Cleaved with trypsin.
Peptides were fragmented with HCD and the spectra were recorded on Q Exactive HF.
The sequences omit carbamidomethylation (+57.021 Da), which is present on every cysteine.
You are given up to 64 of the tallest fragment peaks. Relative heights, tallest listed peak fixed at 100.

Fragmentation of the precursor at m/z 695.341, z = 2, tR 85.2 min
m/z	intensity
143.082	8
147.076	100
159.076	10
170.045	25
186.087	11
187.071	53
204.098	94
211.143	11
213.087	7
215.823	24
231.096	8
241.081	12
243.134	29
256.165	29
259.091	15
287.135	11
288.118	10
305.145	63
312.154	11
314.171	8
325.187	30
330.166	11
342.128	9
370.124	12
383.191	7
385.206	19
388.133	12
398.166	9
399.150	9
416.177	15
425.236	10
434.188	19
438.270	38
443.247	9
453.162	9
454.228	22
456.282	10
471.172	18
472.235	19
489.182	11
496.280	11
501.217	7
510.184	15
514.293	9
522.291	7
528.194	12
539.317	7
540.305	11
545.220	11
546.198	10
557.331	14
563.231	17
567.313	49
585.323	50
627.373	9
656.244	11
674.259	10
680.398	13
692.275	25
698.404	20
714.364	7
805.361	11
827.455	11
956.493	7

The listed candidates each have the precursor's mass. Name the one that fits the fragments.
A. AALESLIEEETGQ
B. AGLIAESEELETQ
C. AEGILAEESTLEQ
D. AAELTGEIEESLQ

A
Matching the b and y ions to the spectrum gives 15 for A, 1 for B, 1 for C and 3 for D.

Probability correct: 0.99
Fragment annotation:
  147.076 y1
  204.098 y2
  305.145 y3
  187.071 y2-17
  585.323 b6
  567.313 b6-18
  256.165 b3
  243.134 internal LE
  692.275 y6
  454.228 b5-18
  698.404 b7
  385.206 b4
  472.235 b5
  434.188 y4
  563.231 y5
  416.177 y4-18
  259.091 internal EE
  557.331 a6
  680.398 b7-18
  370.124 internal EEE-18
  388.133 internal EEE
  241.081 internal EE-18
  489.182 internal EEET
  330.166 internal LES
  186.087 y2-18
  545.220 y5-18
  312.154 internal LES-18
  287.135 y3-18
  827.455 b8
  805.361 y7
  159.076 internal TG
  288.118 y3-17
  546.198 y5-17
  674.259 y6-18
  443.247 internal LESL
  143.082 b2
  231.096 internal ET
  314.171 internal ALE
  501.217 internal IEEE
  956.493 b9
  213.087 internal ET-18